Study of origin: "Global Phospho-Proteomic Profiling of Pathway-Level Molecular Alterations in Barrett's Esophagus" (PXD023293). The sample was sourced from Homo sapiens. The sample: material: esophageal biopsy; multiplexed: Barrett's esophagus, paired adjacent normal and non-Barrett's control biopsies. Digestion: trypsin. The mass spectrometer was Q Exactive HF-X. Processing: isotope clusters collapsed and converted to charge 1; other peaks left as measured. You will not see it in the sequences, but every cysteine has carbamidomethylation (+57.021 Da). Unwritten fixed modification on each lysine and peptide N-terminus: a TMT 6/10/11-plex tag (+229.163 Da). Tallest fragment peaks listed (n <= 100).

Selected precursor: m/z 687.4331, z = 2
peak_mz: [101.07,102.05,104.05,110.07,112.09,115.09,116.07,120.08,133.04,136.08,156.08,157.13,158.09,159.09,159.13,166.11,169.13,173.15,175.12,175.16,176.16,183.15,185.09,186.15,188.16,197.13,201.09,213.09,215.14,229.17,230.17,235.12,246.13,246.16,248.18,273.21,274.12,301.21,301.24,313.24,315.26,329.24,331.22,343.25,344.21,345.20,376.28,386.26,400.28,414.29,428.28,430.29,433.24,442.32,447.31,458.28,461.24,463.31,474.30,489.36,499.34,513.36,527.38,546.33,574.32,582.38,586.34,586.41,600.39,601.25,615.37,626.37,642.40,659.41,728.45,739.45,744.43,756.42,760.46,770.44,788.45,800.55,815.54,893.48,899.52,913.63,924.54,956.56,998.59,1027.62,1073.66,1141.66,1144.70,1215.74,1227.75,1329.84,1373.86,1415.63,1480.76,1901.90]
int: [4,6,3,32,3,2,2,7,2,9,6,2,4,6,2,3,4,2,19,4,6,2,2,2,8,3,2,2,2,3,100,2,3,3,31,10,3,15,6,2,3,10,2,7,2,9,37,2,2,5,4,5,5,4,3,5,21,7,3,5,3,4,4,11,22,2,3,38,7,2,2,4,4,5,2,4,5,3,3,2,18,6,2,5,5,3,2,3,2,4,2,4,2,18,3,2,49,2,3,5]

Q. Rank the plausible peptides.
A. ACLLTPLK
Confidence: firm, 98%
Alternative assignments: n/a

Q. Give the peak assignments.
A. 230.17 is cleaved tag, 1373.86 is p, 586.41 is y3, 376.28 is y1, 574.32 is b3, 461.24 is b2, 788.45 is b5, 301.21 is b1, 546.33 is a3, 273.21 is a1, 800.55 is y5, 433.24 is a2, 489.36 is y2, 760.46 is a5, 913.63 is y6, 133.04 is immonium C(cam), 1073.66 is y7, 770.44 is b5-H2O, 998.59 is b7

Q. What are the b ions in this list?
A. b1, b2, b3, b5 and b7.